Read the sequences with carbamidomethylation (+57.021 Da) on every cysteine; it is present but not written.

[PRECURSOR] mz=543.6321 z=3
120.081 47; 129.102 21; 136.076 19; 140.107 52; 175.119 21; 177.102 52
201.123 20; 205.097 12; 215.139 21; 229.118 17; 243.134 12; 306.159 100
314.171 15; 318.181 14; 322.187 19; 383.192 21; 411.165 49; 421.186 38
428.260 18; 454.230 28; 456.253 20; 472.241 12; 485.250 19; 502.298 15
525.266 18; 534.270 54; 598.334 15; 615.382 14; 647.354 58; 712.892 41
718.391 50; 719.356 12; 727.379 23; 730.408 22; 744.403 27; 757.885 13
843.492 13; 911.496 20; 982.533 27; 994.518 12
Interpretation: LAHYLEK(prop)ALLDMR
Confidence: fairly high, 90%
PTMs: propionylation on K7; Molecular formula: C74H121N19O20S; Error: -0.7 ppm; Explained intensity: 53%; Cleavages seen: 10 of 12; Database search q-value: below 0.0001; From protein: Carnitine O-acetyltransferase (CRAT, P43155); Protein positions: 603-615; Organism: Homo sapiens; Precursor neutral mass: 1627.874 Da; Residues whose order the peaks leave open: L1-H3
Identified fragments:
| m/z | ion |
|---|---|
| 136.08 | Imm-Y |
| 175.12 | y1 |
| 201.12 | internal LD-CO |
| 215.14 | internal LE-CO |
| 229.12 | internal LD |
| 243.13 | internal LE |
| 306.16 | y2 |
| 314.17 | internal EK(prop) |
| 322.19 | b3 |
| 421.19 | y3 |
| 456.25 | b7(2+) |
| 485.25 | b4 |
| 534.27 | y4 |
| 598.33 | b5 |
| 647.35 | y5 |
| 718.39 | y6 |
| 727.38 | b6 |
| 911.50 | b7 |
| 982.53 | b8 |

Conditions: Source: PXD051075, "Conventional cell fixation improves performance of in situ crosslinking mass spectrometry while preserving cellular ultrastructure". Species listed for the study: Escherichia coli and Homo sapiens. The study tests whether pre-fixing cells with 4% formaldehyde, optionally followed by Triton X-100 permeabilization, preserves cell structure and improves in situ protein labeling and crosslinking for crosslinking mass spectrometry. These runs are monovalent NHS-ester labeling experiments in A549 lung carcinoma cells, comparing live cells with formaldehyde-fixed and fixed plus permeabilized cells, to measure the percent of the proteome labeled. Experimental condition: strain: A549; material: cells; treatment: 4% formaldehyde fixation; dose: 1 mM labeling reagent; time: 30 min labeling; medium: Ham's F-12K with 10% FBS. For digestion, trypsin was used. Which instrument and fragmentation? Orbitrap Eclipse and HCD.